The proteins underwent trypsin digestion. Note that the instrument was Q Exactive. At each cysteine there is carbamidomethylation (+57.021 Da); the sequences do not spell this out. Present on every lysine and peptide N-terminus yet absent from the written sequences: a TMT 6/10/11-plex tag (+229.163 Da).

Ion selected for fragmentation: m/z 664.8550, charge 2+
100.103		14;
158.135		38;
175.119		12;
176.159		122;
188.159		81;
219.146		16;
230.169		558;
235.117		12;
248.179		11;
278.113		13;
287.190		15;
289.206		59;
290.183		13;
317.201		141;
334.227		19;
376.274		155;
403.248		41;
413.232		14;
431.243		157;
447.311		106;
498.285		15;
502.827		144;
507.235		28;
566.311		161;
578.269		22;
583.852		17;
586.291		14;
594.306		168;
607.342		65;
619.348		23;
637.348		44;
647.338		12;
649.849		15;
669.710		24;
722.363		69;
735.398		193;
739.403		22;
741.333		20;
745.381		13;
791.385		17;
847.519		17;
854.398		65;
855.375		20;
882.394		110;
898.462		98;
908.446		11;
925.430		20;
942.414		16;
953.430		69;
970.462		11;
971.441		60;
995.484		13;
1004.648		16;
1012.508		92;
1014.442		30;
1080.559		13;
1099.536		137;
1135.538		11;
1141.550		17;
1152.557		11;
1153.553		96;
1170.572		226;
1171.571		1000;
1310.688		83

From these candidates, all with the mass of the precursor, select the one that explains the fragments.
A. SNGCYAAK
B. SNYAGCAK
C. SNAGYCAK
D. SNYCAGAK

SNYAGCAK, choice B.

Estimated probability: 99%
Assigned peaks: intact tag at 230.17, y5+ at 735.40, b3+ at 594.31, a3+ at 566.31, b2+ at 431.24, y1+ at 376.27, b1+ at 317.20, b6+ at 882.39, y2+ at 447.31, y6+ at 898.46, y7+ at 1012.51, b7+ at 953.43, b5+ at 722.36, y3+ at 607.34, a6+ at 854.40, a1+ at 289.21, a2+ at 403.25, a7+ at 925.43, b2-H2O+ at 413.23, y7-NH3+ at 995.48, b4-H2O+ at 647.34